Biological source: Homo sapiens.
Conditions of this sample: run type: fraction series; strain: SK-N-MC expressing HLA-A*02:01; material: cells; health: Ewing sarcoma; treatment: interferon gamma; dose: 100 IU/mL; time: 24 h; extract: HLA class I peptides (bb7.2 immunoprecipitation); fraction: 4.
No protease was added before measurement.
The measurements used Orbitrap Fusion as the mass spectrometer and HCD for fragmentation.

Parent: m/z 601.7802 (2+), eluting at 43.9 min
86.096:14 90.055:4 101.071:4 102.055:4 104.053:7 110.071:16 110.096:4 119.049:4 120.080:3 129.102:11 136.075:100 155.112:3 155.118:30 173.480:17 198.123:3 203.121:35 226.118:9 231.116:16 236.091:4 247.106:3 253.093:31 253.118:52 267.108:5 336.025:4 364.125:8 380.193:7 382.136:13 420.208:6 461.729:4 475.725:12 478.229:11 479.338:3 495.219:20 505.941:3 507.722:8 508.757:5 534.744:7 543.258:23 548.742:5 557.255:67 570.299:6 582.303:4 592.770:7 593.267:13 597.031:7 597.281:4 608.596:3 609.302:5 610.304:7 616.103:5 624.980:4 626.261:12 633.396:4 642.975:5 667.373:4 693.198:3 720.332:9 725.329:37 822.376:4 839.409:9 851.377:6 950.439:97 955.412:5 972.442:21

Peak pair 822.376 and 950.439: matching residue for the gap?
Taking the difference yields 128.063, in agreement with glutamine (Q), residue mass 128.059.

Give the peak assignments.
136.075 is imm(Y), 950.439 is b8, 557.255 is b9++, 253.118 is y2, 725.329 is b6, 203.121 is a2, 253.093 is int. HD, 972.442 is y8, 495.219 is int. LEHD, 231.116 is b2, 110.071 is imm(H), 86.096 is imm(L/I), 382.136 is int. EHD, 475.725 is b8++, 478.229 is y4, 226.118 is int. PQ, 364.125 is int. EHD-H2O, 592.770 is precursor-H2O++, 104.053 is imm(M), 380.193 is int. LEH, 610.304 is b5, 955.412 is y8-NH3, 548.742 is b9-NH3++, 267.108 is int. EH, 101.071 is imm(Q), 582.303 is a5, 822.376 is b7, 102.055 is imm(E), 90.055 is y1, 198.123 is int. PQ-CO

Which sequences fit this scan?
1. VMLEHDPQYA	99%

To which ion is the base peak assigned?
m/z 136.075 is identified as imm(Y), representing the immonium ion of tyrosine.

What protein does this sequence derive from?
Eukaryotic translation initiation factor 5B (EIF5B, O60841), residues 1023 to 1032.

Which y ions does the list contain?
y1, y2, y4 and y8.